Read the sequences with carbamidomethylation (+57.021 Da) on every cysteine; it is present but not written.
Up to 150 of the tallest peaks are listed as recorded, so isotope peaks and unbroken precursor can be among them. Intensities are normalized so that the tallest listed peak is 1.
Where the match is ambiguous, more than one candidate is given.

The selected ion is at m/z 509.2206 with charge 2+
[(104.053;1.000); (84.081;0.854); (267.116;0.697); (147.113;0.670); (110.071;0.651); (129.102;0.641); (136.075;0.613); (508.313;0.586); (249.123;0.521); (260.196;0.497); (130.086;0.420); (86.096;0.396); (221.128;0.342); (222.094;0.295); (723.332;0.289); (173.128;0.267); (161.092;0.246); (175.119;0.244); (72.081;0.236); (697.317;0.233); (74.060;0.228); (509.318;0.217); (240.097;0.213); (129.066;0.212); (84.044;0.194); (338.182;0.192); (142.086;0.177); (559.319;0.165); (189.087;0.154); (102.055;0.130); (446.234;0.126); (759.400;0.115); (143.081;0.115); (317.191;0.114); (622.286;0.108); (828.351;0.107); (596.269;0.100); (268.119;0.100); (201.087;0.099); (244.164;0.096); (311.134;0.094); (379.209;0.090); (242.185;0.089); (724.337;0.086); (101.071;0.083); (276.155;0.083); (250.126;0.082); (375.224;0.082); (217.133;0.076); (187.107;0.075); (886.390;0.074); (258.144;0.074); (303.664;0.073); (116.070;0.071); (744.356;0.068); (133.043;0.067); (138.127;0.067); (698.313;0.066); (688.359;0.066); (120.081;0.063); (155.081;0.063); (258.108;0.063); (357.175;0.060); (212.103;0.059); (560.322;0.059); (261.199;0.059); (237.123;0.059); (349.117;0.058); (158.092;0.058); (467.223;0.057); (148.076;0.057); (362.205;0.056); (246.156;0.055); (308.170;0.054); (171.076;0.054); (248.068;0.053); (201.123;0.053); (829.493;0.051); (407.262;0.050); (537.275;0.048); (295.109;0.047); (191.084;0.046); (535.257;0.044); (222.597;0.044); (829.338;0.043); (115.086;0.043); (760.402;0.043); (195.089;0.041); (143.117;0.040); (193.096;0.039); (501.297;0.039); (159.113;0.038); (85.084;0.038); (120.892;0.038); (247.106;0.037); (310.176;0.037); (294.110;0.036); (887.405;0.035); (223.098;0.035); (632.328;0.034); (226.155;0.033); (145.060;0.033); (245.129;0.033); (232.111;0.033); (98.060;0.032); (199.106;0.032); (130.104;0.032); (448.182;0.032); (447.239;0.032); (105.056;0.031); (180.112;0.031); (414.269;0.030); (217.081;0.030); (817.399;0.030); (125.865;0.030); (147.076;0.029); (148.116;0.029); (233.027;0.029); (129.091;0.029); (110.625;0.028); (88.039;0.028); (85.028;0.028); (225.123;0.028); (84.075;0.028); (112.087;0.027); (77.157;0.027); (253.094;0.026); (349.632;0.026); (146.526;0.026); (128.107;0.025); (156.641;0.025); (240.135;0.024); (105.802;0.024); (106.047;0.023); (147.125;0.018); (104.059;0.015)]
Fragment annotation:
ion	m/z
y1	147.113
y2	276.155
y3	375.224
y4	535.257
y5	622.286
y6	723.332
y7	886.390
b2	295.109
y1-H2O	129.102
y1-NH3	130.086
y2-H2O	258.144
a2	267.116
internal TSC	349.117
internal TSCV	448.182
imm(V)	72.081
imm(T)	74.060
imm(E-H2O)	84.044
imm(K-NH3)	84.081
imm(E)	102.055
imm(M)	104.053
imm(C(cam))	133.043
imm(Y)	136.075
imm(K-NH3) 13C	85.084
imm(M) 13C	105.056
y1-H2O 13C	130.104
y1 13C	148.116
a2 13C	268.119
y6 13C	724.337
Leading candidate: MYTSCVEK, probability 99%
PTMs: only the fixed ones | Molecular formula: C42H68N10O15S2 | Mass error: -4.0 ppm | Matched intensity: 41% | Bond coverage: 7 of 7 | Precursor neutral mass: 1016.427 Da | Order not shown by the fragments: none

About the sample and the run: Organisms in this study: Caenorhabditis elegans and Homo sapiens. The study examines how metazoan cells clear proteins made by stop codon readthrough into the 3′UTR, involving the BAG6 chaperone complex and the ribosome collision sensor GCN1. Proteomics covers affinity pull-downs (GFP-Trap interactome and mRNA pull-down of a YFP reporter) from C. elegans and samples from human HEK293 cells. The enzyme used for digestion was trypsin. Acquisition details: instrument Q Exactive HF, fragmentation HCD.